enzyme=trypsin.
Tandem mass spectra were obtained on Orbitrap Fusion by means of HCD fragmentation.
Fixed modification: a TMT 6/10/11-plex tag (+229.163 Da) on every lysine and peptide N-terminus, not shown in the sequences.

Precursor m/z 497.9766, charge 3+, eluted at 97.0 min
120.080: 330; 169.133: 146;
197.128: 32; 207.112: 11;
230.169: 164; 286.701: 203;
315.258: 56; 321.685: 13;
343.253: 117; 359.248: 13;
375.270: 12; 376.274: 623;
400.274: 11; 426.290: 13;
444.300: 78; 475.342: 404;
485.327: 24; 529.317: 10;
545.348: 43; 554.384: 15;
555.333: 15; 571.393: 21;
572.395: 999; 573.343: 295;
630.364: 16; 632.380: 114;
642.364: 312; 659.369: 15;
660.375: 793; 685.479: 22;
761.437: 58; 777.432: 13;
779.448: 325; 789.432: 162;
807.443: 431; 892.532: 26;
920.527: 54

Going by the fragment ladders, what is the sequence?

Precursor neutral mass is 1490.908 Da (m/z 497.9766, charge state 3+).

Beginning at water plus a proton (19.018), read the y ions from the C-terminus:
y1 376.274: +357.256 = K(+229.16)
y2 475.342: +99.068 = V
y3 572.395: +97.053 = P
y4 685.479: +113.084 = L/I
Remaining mass between the last y ion and MH+: 806.44 = a gap of unknown composition

b ions, from the N-terminus, starting at a proton (1.007):
b1 343.253: +342.246 = L/I with the terminal +229.16
b2 444.300: +101.047 = T
b3 573.343: +129.043 = E
b4 660.375: +87.032 = S
b5 807.443: +147.068 = F
b6 920.527: +113.084 = L/I
Taking water and the last b ion from MH+ leaves 553.38 = a gap of unknown composition

With a calculated mass of 1490.911 Da, ITESFLPVK is the matched peptide. Caveat: nothing in these steps tells L from I.

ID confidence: 0.99
Peak labels: 120.080 = immonium F; 169.133 = internal PV-28; 197.128 = internal PV; 230.169 = intact tag; 286.701 = y_3(2+); 315.258 = a_1; 343.253 = b_1; 359.248 = y_1-17; 376.274 = y_1; 426.290 = b_2-18; 444.300 = b_2; 475.342 = y_2; 545.348 = a_3; 554.384 = y_3-18; 555.333 = b_3-18; 572.395 = y_3; 573.343 = b_3; 632.380 = a_4; 642.364 = b_4-18; 660.375 = b_4; 685.479 = y_4; 779.448 = a_5; 789.432 = b_5-18; 807.443 = b_5; 892.532 = a_6; 920.527 = b_6